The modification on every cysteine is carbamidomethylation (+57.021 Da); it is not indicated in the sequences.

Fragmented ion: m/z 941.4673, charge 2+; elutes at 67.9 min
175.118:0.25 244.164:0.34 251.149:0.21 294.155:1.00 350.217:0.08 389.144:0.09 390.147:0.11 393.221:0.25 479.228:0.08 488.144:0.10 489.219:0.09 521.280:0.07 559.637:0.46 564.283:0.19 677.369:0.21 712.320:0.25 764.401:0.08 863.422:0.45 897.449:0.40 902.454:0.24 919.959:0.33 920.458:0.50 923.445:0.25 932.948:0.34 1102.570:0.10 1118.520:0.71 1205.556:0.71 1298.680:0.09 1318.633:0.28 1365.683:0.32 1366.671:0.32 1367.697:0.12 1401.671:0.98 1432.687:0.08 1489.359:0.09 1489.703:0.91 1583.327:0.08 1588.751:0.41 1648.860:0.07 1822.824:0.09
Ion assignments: y1 175.118, y9 1118.520, y10 1205.556, y11 1318.633, y12 1432.687, y13 1489.703, y14 1588.751, y15²⁺ 863.422, b2 294.155, b3 393.221, b5 564.283, b6 677.369, b7 764.401, p-NH3²⁺ 932.948
Peptide call: [Carbamyl]-LHVGNISPTCTNQELR
Confidence: 0.99
Lower-ranked matches: n/a
Modifications: carbamylation on the N-terminus
Elemental formula: C77H128N26O27S
Precursor error: +2.0 ppm
Matched intensity: 50%
Cleavages seen: 8 of 15
Protein match: RNA-binding protein 4B (RBM4B, Q9BQ04)
Location: 80-95
Order not fixed by the main ion series: P8-L15

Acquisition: The analysed material came from Homo sapiens. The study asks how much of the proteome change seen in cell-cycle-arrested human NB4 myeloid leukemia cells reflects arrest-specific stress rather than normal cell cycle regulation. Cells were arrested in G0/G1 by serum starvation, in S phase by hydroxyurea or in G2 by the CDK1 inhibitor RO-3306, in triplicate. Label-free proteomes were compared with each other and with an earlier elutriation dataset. The sample: strain: NB4; material: cells; medium: RPMI-1640; method: label-free nanoLC-MS/MS, Q Exactive, Top10 HCD. Enzymatic digestion was performed using trypsin. Peptide fragmentation: HCD.